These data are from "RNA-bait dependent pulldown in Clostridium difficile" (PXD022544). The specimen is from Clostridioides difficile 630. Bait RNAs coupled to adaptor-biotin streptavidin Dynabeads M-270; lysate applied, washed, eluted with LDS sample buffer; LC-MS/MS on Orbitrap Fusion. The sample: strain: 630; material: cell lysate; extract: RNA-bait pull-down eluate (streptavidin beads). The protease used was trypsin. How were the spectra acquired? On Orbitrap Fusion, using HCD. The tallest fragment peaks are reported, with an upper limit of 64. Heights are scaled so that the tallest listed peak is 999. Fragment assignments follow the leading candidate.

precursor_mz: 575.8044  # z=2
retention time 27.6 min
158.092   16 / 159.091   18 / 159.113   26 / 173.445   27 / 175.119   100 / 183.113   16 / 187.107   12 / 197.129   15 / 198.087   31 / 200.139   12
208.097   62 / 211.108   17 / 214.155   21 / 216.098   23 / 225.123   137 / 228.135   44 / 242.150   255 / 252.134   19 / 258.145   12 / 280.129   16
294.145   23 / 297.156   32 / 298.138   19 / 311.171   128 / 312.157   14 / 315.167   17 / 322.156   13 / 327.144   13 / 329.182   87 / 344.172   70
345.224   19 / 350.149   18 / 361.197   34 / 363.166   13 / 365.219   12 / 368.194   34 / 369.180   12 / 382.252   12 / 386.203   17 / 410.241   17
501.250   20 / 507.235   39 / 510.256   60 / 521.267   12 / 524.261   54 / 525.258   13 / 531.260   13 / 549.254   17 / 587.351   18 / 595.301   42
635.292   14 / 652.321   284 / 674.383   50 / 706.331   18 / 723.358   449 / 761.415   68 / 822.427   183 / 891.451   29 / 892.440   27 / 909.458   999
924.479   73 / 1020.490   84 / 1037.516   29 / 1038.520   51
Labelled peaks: 175.119 (y1 +R), 361.197 (y2 +W), 524.261 (y3 +Y), 595.301 (y4 +A), 652.321 (y5 +G), 723.358 (y6 +A), 822.427 (y7 +V), 909.458 (y8 +S), 1037.516 (y9 +Q), 242.150 (b2 +LQ), 329.182 (b3 +S), 158.092 (y1-17), 344.172 (y2-17), 507.235 (y3-17), 635.292 (y5-17), 706.331 (y6-17), 891.451 (y8-18), 892.440 (y8-17), 1020.490 (y9-17), 510.256 (y9-18^2+), 225.123 (b2-17), 311.171 (b3-18), 312.157 (b3-17), 410.241 (b4-18), 214.155 (a2), 159.113 (internal SV-28), 187.107 (internal SV), 198.087 (internal QS-18), 216.098 (internal QS), 228.135 (internal VAG), 258.145 (internal SVA), 297.156 (internal QSV-18), 315.167 (internal QSV), 322.156 (internal YW-28), 350.149 (internal YW), 363.166 (internal AGAY), 386.203 (internal QSVA), 159.091 (imm W)
Sequence: LQSVAGAYWR
Match probability: 99%
Mods: none; Precursor error: +1.0 ppm; Taxon: Clostridioides difficile; Observed mass: 1149.594 Da; Order not fixed by the main ion series: none